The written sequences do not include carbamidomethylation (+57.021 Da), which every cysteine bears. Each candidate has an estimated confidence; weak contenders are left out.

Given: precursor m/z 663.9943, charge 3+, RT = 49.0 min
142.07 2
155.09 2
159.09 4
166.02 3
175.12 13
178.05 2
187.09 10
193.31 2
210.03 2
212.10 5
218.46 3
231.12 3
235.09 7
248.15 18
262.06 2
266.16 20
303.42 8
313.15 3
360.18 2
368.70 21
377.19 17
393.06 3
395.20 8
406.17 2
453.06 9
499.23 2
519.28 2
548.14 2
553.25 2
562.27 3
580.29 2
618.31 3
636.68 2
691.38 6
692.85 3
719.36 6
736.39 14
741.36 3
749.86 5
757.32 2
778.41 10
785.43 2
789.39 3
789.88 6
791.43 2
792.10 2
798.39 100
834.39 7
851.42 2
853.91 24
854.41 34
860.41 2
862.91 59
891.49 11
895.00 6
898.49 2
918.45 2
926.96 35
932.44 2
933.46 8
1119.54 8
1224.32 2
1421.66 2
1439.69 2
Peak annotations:
- 159.09: immonium W
- 175.12: y1
- 212.10: internal PN
- 248.15: b2-H2O
- 266.16: b2
- 313.15: internal PNT
- 360.18: y5-NH3++
- 368.70: y5++
- 377.19: b3-H2O
- 395.20: b3
- 406.17: internal NYQ
- 562.27: internal NYQR
- 618.31: y14+++
- 692.85: y10++
- 719.36: y5-NH3
- 736.39: y5
- 749.86: y11++
- 789.39: y12-H2O++
- 789.88: y12-NH3++
- 798.39: y12++
- 834.39: y6-NH3
- 853.91: y13-H2O++
- 854.41: y13-H2O++ isotope
- 862.91: y13++
- 918.45: y14-NH3++
- 926.96: y14++
- 933.46: y7-NH3
- 1119.54: y8-NH3
Proposed sequence: HKEPNTFWVDNYQRR
ID confidence: high, 99%
Elemental formula: C89H128N28O25 | Error: +0.3 ppm | Backbone bonds with an ion: 7 of 14 | Species: Drosophila virilis | Residues whose order the peaks leave open: T6-D10, N11-R14

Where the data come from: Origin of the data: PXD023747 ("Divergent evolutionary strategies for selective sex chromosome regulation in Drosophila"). Organism: Drosophila virilis. The study asks how the dosage compensation complex selects X-chromosome binding sites in Drosophila virilis compared with D. melanogaster. FLAG-tagged virilis MSL2 was affinity-purified and its interacting proteins identified by label-free mass spectrometry against FLAG-only control pull-downs, with 4 biological replicates each. The sample: treatment: FLAG-only control pull-down; extract: anti-FLAG affinity purification, on-bead tryptic digest. The protease here was trypsin. Instrument: Q Exactive HF (fragmentation by HCD).